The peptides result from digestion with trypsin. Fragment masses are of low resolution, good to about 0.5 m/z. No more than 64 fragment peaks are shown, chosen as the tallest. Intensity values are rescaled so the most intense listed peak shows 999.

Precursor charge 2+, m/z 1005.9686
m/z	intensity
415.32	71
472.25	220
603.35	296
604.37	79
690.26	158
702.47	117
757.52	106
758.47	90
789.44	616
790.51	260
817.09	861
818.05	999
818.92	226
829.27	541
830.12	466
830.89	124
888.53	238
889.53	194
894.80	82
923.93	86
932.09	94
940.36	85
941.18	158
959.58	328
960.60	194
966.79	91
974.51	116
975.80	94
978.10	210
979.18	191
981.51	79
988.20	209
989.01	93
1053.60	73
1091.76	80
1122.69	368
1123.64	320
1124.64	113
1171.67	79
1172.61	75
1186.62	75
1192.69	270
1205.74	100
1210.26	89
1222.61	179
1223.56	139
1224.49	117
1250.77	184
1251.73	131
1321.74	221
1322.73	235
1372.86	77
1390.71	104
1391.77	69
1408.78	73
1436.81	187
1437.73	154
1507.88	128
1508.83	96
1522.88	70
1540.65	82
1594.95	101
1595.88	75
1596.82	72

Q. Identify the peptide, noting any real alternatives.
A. MPSTSADAQYAVSVMGPNGK
Confidence: 99%

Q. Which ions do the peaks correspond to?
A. y4 415.32, y5 472.25, y6 603.35, y6 M+1 604.37, b7 690.26, y7 702.47, y8 789.44, y8 M+1 790.51, y9 888.53, y10 959.58, y10 M+1 960.60, y11 1122.69, b12 1222.61, b12 M+1 1223.56, y12 1250.77, y12 M+1 1251.73, y13 1321.74, b14-H2O 1390.71, b14 1408.78, y14 1436.81, y14 M+1 1437.73, y15 1507.88, y15 M+1 1508.83, b15-NH3 1522.88, y16 1594.95, y16 M+1 1595.88, b16 1596.82

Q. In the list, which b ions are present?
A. b7, b12, b14 and b16.

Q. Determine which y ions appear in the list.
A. y4, y5, y6, y7, y8, y9, y10, y11, y12, y13, y14, y15 and y16.

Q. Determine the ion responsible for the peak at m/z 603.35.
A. The ion observed at m/z 603.35 is y6. It represents the last 6 residues (MGPNGK), charge 1+.